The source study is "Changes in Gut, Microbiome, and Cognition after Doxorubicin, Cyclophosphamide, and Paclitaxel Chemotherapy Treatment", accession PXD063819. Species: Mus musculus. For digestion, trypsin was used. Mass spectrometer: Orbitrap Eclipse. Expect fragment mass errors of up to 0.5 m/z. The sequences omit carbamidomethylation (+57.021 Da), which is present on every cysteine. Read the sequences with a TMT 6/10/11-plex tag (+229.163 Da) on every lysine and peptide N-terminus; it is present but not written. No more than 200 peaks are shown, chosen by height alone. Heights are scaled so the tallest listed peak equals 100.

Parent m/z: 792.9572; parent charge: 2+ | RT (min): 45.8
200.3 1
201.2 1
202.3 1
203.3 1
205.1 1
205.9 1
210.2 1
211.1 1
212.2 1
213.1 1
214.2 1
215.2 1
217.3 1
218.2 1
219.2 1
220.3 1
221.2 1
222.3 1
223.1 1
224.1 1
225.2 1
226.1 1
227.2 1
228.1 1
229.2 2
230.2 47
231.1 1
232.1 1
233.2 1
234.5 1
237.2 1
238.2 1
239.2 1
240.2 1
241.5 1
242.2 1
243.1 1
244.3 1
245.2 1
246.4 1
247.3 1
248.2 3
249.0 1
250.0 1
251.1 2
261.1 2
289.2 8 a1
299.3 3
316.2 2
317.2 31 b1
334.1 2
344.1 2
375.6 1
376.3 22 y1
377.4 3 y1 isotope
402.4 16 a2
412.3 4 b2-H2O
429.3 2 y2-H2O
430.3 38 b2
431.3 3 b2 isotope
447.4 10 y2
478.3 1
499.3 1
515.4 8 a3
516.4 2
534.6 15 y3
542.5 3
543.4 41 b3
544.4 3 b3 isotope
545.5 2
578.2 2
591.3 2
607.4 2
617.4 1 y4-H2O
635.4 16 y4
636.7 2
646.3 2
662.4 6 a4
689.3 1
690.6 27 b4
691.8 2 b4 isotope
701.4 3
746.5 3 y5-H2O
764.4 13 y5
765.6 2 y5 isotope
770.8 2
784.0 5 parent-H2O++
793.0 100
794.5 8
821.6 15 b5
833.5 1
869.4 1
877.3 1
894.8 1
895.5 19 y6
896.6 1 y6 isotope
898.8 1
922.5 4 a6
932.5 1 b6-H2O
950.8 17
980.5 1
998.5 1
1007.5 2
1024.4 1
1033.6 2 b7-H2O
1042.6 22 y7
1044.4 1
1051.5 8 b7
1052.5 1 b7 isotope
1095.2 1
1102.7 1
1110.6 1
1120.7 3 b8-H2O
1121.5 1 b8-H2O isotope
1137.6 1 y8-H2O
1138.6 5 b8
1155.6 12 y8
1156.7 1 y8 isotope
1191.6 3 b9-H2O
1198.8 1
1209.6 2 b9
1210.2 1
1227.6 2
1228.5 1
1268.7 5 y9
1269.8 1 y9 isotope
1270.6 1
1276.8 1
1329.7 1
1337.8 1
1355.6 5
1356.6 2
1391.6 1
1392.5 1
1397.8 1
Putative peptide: SLLFMETSAK (prob. 99%)
Modified residues: only the fixed ones; Chemical formula: C66[13C]8H123N13[15N]2O20S; Theoretical neutral mass: 1583.8999 Da; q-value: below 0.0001; Observed mass: 1583.900 Da; Order taken from the database: none